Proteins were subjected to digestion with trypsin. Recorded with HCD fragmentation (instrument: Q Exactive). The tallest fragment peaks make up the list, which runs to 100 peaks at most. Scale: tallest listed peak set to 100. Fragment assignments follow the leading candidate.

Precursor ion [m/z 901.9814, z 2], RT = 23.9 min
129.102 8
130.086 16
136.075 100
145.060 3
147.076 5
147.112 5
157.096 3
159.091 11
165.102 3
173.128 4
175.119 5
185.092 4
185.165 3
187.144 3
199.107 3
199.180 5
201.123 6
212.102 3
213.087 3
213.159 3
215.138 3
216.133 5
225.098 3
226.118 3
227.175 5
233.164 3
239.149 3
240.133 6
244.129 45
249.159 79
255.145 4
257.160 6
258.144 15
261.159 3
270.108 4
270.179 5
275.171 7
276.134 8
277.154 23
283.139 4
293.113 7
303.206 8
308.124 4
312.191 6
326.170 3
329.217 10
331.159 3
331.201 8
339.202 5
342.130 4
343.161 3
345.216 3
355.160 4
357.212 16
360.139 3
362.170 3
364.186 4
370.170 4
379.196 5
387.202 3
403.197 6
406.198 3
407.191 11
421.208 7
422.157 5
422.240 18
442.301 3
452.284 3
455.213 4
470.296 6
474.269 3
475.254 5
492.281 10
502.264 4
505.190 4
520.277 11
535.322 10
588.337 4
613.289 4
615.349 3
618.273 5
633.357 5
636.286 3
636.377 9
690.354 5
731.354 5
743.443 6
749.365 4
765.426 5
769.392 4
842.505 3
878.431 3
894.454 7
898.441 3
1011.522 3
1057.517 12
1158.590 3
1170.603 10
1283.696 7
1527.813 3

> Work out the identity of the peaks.
136.08 [imm(Y)] | 249.16 [a2] | 244.13 [internal-SGV] | 277.15 [b2] | 422.24 [y3] | 130.09 [y1-NH3] | 357.21 [internal-ISGV] | 258.14 [y2-NH3] | 1057.52 [y8] | 520.28 [b5] | 1170.60 [y9] | 492.28 [a5] | 535.32 [y4] | 636.38 [y5] | 129.10 [y1-H2O] | 276.13 [internal-FQ] | 894.45 [y7] | 1283.70 [y10] | 293.11 [internal-YE] | 421.21 [b4] | 275.17 [y2] | 201.12 [internal-IS] | 257.16 [y2-H2O] | 403.20 [b4-H2O] | 147.11 [y1] | 633.36 [b6] | 422.16 [internal-YEE] | 199.18 [internal-IL-CO] | 227.18 [internal-IL] | 270.18 [internal-GVI] | 342.13 [internal-EET-H2O] | 364.19 [b3] | 502.26 [b5-H2O] | 173.13 [internal-IS-CO] | 215.14 [internal-TL] | 233.16 [internal-LF-CO] | 226.12 [internal-SGV-H2O] | 406.20 [internal-LYE] | 187.14 [internal-TL-CO] | 360.14 [internal-EET] | 213.16 [internal-VI] | 615.35 [b6-H2O] | 261.16 [internal-LF] | 185.17 [internal-VI-CO] | 157.10 [internal-GV] | 145.06 [internal-SG]

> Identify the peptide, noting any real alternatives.
YISGVILYEETLFQK
Reliability: very strong, 99%
Also possible: none

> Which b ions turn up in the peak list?
b2, b3, b4, b5 and b6.